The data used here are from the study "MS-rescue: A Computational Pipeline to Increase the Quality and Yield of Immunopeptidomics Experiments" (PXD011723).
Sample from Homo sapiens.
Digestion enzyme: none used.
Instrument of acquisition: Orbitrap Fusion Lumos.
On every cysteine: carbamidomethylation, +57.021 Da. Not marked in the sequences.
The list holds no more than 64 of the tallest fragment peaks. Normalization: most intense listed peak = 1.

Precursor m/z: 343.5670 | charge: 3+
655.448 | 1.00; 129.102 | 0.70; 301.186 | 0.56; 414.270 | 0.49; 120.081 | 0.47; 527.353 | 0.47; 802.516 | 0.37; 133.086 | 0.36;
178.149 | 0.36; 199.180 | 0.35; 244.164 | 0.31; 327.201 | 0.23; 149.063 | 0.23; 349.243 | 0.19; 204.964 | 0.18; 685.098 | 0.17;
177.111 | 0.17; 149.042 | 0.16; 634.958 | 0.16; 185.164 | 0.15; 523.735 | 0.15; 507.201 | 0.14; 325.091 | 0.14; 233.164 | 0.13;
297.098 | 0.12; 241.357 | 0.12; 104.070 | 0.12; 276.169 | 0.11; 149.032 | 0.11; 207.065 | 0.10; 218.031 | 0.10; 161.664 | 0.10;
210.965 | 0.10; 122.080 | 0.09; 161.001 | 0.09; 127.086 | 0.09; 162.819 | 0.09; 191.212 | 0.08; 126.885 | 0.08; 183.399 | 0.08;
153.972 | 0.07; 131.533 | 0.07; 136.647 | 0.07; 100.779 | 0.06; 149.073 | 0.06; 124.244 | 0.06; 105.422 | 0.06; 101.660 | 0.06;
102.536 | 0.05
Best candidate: IIFKIIGPK (prob. 99%)
Chemical formula: C52H89N11O10 | Calculated monoisotopic mass: 1027.6794 Da | Bond coverage: 6 of 8 | Protein match: Protein DOP1A (DOP1A, Q5JWR5) | Order taken from the database: P8-K9
Interpreted peaks:
  120.081 Imm-F
  129.102 y1-H2O
  199.180 a2
  244.164 y2
  276.169 int. FK
  301.186 y3
  414.270 y4
  527.353 y5
  655.448 y6
  802.516 y7